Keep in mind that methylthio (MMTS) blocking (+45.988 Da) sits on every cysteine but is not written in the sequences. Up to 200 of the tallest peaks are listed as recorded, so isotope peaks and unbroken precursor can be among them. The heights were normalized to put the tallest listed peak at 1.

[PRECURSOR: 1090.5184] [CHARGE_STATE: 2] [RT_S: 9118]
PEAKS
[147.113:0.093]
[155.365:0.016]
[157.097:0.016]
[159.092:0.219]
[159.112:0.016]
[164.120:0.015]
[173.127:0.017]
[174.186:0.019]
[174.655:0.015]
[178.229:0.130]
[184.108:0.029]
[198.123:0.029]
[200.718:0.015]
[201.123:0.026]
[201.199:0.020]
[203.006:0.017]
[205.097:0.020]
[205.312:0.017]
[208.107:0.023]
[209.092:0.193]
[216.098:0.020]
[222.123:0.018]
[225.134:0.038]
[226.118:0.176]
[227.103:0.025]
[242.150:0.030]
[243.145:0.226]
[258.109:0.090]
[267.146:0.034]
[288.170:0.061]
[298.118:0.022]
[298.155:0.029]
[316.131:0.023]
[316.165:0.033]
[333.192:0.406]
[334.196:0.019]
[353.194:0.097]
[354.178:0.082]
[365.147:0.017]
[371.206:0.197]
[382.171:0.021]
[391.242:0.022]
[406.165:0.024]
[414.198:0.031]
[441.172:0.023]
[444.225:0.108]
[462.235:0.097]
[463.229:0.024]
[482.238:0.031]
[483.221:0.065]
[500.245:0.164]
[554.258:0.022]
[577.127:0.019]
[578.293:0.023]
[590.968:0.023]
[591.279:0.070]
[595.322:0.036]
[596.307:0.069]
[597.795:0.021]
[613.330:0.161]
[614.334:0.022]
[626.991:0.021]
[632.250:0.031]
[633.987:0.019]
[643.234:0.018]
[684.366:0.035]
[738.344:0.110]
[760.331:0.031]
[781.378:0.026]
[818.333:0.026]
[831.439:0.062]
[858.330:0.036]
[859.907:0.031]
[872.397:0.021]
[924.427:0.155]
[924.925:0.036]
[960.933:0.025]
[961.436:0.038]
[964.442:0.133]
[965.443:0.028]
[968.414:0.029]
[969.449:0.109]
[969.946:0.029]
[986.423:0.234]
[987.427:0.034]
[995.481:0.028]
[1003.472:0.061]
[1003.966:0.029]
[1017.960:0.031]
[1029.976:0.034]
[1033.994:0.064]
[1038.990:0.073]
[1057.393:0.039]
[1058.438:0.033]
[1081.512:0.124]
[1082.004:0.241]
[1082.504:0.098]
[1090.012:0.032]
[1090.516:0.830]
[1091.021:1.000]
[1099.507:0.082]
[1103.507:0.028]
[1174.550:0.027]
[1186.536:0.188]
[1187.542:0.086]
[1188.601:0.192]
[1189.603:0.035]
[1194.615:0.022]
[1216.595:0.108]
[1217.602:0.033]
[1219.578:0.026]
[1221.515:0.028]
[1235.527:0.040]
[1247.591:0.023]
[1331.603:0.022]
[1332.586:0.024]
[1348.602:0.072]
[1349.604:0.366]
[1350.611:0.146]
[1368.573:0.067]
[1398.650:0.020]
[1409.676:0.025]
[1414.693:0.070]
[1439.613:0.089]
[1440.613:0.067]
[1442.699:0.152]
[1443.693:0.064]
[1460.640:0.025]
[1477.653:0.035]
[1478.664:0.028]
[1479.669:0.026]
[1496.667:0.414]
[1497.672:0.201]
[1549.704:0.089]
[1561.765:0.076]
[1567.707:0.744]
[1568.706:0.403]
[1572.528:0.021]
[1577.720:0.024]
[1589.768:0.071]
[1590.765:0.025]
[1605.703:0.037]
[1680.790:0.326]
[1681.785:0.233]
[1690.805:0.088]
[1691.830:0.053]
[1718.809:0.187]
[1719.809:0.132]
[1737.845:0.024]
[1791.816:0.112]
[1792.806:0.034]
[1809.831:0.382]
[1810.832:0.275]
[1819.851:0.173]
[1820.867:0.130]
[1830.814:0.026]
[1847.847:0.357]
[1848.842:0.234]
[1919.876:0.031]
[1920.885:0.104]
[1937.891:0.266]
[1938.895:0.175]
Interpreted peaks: 147.113 is y1, 333.192 is y2, 462.235 is y3, 591.279 is y4, 738.344 is y5, 986.423 is y7, 1099.507 is y8, 1186.536 is y9, 1349.604 is y10, 1496.667 is y11, 1567.707 is y12, 1680.790 is y13, 1809.831 is y14, 1937.891 is y15, 969.449 is y15(2+), 243.145 is b2, 371.206 is b3, 500.245 is b4, 613.330 is b5, 684.366 is b6, 831.439 is b7, 1194.615 is b10, 1442.699 is b12, 1589.768 is b13, 1718.809 is b14, 859.907 is b14(2+), 1847.847 is b15, 924.427 is b15(2+), 316.165 is y2-NH3, 444.225 is y3-H2O, 968.414 is y7-H2O, 1331.603 is y10-H2O, 1332.586 is y10-NH3, 1549.704 is y12-H2O, 1791.816 is y14-H2O, 1919.876 is y15-H2O, 1920.885 is y15-NH3, 960.933 is y15-NH3(2+), 225.134 is b2-H2O, 226.118 is b2-NH3, 353.194 is b3-H2O, 354.178 is b3-NH3, 482.238 is b4-H2O, 483.221 is b4-NH3, 595.322 is b5-H2O, 596.307 is b5-NH3, 1830.814 is b15-NH3, 1414.693 is a12, 1561.765 is a13, 1690.805 is a14, 1819.851 is a15, 1082.004 is p-NH3(2+), 1090.516 is p(2+), 173.127 is internal SL-CO, 201.123 is internal SL, 258.109 is internal QE, 298.118 is internal EW-H2O, 316.131 is internal EW, 159.092 is Imm-W, 334.196 is y2 isotope, 614.334 is b5 isotope, 924.925 is b15(2+) isotope, 961.436 is y15-NH3(2+) isotope, 969.946 is y15(2+) isotope, 987.427 is y7 isotope, 1082.504 is p-NH3(2+) isotope, 1091.021 is p(2+) isotope, 1187.542 is y9 isotope, 1350.611 is y10 isotope, 1443.693 is b12 isotope, 1497.672 is y11 isotope, 1568.706 is y12 isotope, 1590.765 is b13 isotope, 1681.785 is y13 isotope, 1719.809 is b14 isotope, 1792.806 is y14-H2O isotope, 1810.832 is y14 isotope, 1820.867 is a15 isotope, 1848.842 is b15 isotope, 1938.895 is y15 isotope
Likeliest peptide: NKQEIAFYSLPEFEEWK and a sodium ion in place of a proton (+21.982 Da), position not fixed by the fragments 90%
Protein: DNA topoisomerase 2-alpha (Top2a, Q01320); Species: Mus musculus; Observed mass: 2179.022 Da

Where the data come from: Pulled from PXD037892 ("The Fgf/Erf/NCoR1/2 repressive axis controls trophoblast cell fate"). Origin (species): Mus musculus. Sample conditions: strain: TSGFP trophoblast stem cell line; material: trophoblast stem cells; genotype: Tbl1x-3xFlag overexpression; treatment: PD0325901; dose: 3 µM; extract: anti-FLAG co-immunoprecipitation of nuclear extract, on-bead digest; method: Orbitrap Fusion Lumos. Proteins were digested with trypsin. Ion dissociation was performed by HCD.